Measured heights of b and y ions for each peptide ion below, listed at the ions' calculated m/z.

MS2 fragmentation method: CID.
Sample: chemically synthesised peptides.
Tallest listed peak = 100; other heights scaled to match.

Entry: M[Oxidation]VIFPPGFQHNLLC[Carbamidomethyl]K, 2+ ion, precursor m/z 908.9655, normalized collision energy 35
307.143(3) "y2"
360.195(22) "b3"
420.228(3) "y3"
507.264(9) "b4"
530.274(2) "y8^2"
533.312(2) "y4"
585.792(1) "b10^2"
604.316(2) "b5"
607.311(5) "y10^2"
647.354(6) "y5"
655.837(23) "y11^2"
699.355(4) "b12^2"
701.369(2) "b6"
729.372(23) "y12^2"
755.897(3) "b13^2"
758.391(2) "b7"
784.413(5) "y6"
785.914(11) "y13^2"
835.913(5) "b14^2"
1059.540(2) "y8"
1116.562(5) "y9"
1170.576(3) "b10"
1213.615(12) "y10"
1284.619(2) "b11"
1310.667(100) "y11"
1397.703(7) "b12"
1457.736(16) "y12"
1510.787(6) "b13"
1570.820(4) "y13"
1670.818(2) "b14"

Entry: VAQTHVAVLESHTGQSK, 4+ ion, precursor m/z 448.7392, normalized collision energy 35
171.113(6) "b2"
354.195(1) "b7^2"
372.685(10) "y7^2"
419.225(3) "y4"
437.207(2) "y8^2"
464.913(2) "y13^3"
493.749(4) "y9^2"
498.595(18) "y14^3"
520.273(2) "y5"
524.793(1) "b10^2"
537.278(3) "b5"
541.281(69) "y15^3"
543.283(5) "y10^2"
564.960(100) "y16^3"
578.801(9) "y11^2"
628.336(3) "y12^2"
696.865(2) "y13^2"
707.383(1) "b7"
747.389(2) "y14^2"

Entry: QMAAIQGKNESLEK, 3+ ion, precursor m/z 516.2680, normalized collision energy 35
452.740(36) "y8^2"
476.271(18) "y4"
573.312(100) "y10^2"
608.830(73) "y11^2"
644.349(91) "y12^2"
719.357(27) "y6"

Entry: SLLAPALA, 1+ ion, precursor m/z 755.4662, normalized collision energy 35
314.207(2) "b3"
371.229(83) "y4"
385.245(5) "b4"
442.266(15) "y5"
482.297(3) "b5"
553.334(12) "b6"
555.350(8) "y6"
666.419(100) "b7"

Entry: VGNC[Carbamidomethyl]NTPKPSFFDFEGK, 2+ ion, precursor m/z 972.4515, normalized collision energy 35
333.177(4) "y3"
431.171(4) "b4"
480.245(38) "y4"
484.735(1) "b9^2"
528.251(4) "b10^2"
537.251(2) "y9^2"
545.214(5) "b5"
595.272(17) "y5"
601.785(4) "b11^2"
646.261(12) "b6"
649.824(2) "y11^2"
675.319(1) "b12^2"
700.348(1) "y12^2"
732.832(2) "b13^2"
742.341(19) "y6"
743.314(8) "b7"
757.370(2) "y13^2"
806.367(3) "b14^2"
837.385(18) "y14^2"
870.888(9) "b15^2"
871.409(21) "b8"
889.409(9) "y7"
894.406(19) "y15^2"
899.399(7) "b16^2"
922.917(20) "y16^2"
976.441(2) "y8"
1055.494(11) "b10"
1073.494(100) "y9"
1201.589(6) "y10"
1202.562(12) "b11"
1298.642(94) "y11"
1349.631(9) "b12"
1399.689(15) "y12"
1464.658(42) "b13"
1513.732(7) "y13"
1611.726(7) "b14"
1740.769(17) "b15"
1797.790(2) "b16"

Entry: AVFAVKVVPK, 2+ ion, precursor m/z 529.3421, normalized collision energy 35
171.113(3) "b2"
244.166(25) "y2"
318.181(8) "b3"
343.234(5) "y3"
370.755(3) "y7^2"
389.218(11) "b4"
442.302(7) "y4"
444.289(100) "y8^2"
488.287(10) "b5"
493.823(4) "y9^2"
570.397(12) "y5"
616.382(2) "b6"
669.466(18) "y6"
715.450(9) "b7"
740.503(18) "y7"
814.519(41) "b8"
887.571(25) "y8"
911.571(6) "b9"